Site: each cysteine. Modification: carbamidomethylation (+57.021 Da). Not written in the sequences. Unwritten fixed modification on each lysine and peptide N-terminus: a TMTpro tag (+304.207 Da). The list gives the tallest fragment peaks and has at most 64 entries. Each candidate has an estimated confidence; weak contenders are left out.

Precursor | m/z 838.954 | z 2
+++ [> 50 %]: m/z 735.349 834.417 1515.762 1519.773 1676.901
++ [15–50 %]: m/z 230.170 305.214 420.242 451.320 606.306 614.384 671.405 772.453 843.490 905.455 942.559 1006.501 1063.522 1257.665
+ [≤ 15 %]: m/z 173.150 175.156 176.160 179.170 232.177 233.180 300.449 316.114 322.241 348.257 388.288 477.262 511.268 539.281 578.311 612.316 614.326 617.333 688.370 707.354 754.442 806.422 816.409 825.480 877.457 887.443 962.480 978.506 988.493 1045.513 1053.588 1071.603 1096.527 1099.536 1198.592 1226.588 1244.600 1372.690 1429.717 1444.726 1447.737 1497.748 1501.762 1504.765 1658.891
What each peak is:
  305.214 cleaved tag
  316.114 internal GEE
  420.242 b(1)+
  451.320 y(1)+
  477.262 b(2)+
  578.311 a(3)+
  606.306 b(3)+
  614.384 y(2)+
  671.405 y(3)+
  707.354 a(4)+
  735.349 b(4)+
  754.442 y(4)-H2O+
  772.453 y(4)+
  806.422 a(5)+
  816.409 b(5)-H2O+
  825.480 y(5)-H2O+
  834.417 b(5)+
  843.490 y(5)+
  877.457 a(6)+
  887.443 b(6)-H2O+
  905.455 b(6)+
  942.559 y(6)+
  978.506 a(7)+
  988.493 b(7)-H2O+
  1006.501 b(7)+
  1045.513 b(8)-H2O+
  1053.588 y(7)-H2O+
  1063.522 b(8)+
  1071.603 y(7)+
  1198.592 a(9)+
  1226.588 b(9)+
  1257.665 y(9)+
  1676.901 parent+
What it could be: {"DGEEVATGYK": "very high"}
Chemical formula: C61[13C]14H119N13[15N]4O25 | Calculated monoisotopic mass: 1675.8914 Da | Bond coverage: 9 of 9 | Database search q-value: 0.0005 | Protein's organism: Homo sapiens | Measured neutral mass: 1675.893 Da | Order taken from the database: none

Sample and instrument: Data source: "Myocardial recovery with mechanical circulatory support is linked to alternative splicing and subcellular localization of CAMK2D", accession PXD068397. The sample material stems from Homo sapiens. The study seeks molecular signatures of myocardial recovery (reverse remodeling) after left ventricular assist device support in heart failure. Paired pre- and post-LVAD myocardial samples from responders and non-responders, plus non-failing control hearts, were profiled by RNA-seq and TMT proteomics and phosphoproteomics, with follow-up in rodent cardiomyocytes and engineered heart tissues. Protease used: trypsin. Instrument = Q Exactive HF-X. Fragment peaks have been charge-reduced to 1+ wherever their charge could be determined.